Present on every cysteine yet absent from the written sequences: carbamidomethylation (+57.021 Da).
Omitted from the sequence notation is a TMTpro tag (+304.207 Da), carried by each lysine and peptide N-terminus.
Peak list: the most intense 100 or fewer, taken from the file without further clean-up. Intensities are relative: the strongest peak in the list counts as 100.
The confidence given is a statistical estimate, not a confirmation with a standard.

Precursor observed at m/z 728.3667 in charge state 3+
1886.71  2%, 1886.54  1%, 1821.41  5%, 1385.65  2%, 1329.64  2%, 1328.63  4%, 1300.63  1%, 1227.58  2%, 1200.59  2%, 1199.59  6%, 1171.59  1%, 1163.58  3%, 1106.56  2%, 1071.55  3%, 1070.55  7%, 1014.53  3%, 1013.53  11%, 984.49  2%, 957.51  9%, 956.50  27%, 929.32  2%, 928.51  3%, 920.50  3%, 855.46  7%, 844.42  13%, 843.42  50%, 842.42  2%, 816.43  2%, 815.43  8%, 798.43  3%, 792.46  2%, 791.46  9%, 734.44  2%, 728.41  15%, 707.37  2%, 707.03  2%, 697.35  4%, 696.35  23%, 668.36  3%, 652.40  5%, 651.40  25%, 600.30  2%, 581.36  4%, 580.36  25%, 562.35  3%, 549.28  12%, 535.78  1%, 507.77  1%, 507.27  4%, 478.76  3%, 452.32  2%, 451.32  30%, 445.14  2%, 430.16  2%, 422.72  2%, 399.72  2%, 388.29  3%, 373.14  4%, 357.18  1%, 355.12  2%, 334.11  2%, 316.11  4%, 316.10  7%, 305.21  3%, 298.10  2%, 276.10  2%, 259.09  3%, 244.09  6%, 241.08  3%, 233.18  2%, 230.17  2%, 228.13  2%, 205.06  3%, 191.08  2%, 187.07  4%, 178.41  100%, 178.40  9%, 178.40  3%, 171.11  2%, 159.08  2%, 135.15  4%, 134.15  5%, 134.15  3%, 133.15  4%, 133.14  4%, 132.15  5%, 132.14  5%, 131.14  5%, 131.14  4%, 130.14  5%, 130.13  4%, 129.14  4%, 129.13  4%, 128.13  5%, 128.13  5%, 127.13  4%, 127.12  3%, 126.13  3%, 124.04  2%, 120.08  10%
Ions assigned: F immonium at 120.08, tag reporter at 126.13, tag reporter at 127.12, tag reporter at 127.13, tag reporter at 128.13, tag reporter at 128.13, tag reporter at 129.13, tag reporter at 129.14, tag reporter at 130.13, tag reporter at 130.14, tag reporter at 131.14, tag reporter at 131.14, tag reporter at 132.14, tag reporter at 132.15, tag reporter at 133.14, tag reporter at 133.15, tag reporter at 134.15, tag reporter at 134.15, tag reporter at 135.15, int GE-CO at 159.08, int IG at 171.11, int GE at 187.07, int GM(ox) at 205.06, int IGG at 228.13, int EE-H2O at 241.08, int GGE at 244.09, int EE at 259.09, int GM(ox)A at 276.10, int GEE-H2O at 298.10, intact tag at 305.21, int EGM(ox)-H2O at 316.10, int GEE at 316.11, int EGM(ox) at 334.11, int IGGE at 357.18, int GGEE at 373.14, y4++ at 399.72, y1 at 451.32, y1 M+1 at 452.32, b2 at 549.28, y2-H2O at 562.35, y2 at 580.36, y2 M+1 at 581.36, y3 at 651.40, y3 M+1 at 652.40, a3 at 668.36, b3 at 696.35, b3 M+1 at 697.35, precursor-CH4SO+++ at 707.03, precursor-CH4SO+++ M+1 at 707.37, y4-CH4SO at 734.44, y5-CH4SO at 791.46, y5-CH4SO M+1 at 792.46, y4 at 798.43, a4 at 815.43, a4 M+1 at 816.43, b4 at 843.42, b4 M+1 at 844.42, y5 at 855.46, y6-CH4SO at 920.50, a5 at 928.51, b5 at 956.50, b5 M+1 at 957.51, y6 at 984.49, b6 at 1013.53, b6 M+1 at 1014.53, b7 at 1070.55, b7 M+1 at 1071.55, y8-CH4SO at 1106.56, y9-CH4SO at 1163.58, a8 at 1171.59, b8 at 1199.59, b8 M+1 at 1200.59, y9 at 1227.58, a9 at 1300.63, b9 at 1328.63, b9 M+1 at 1329.64, b10 at 1385.65
Candidates, best first:
#1 T(fo)DFFIGGEEGM(ox)AEK | 0.90
Mods: formylation on T1 and oxidation on M11
Theoretical neutral mass: 2182.0749 Da
Matched intensity: 73%

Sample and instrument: The sample material stems from Homo sapiens. Recorded for this sample: strain: HCT116; material: cell lysate; extract: soluble fraction after 48-58 °C heat gradient; multiplexed treatments: water control, O-acetyl-ADP-ribose, ADP-ribose, nicotinamide, NAD, AMP (1 mM each). Proteolytic enzyme: trypsin. Mass spectrometer: Orbitrap Fusion Lumos. Fragmentation method: HCD.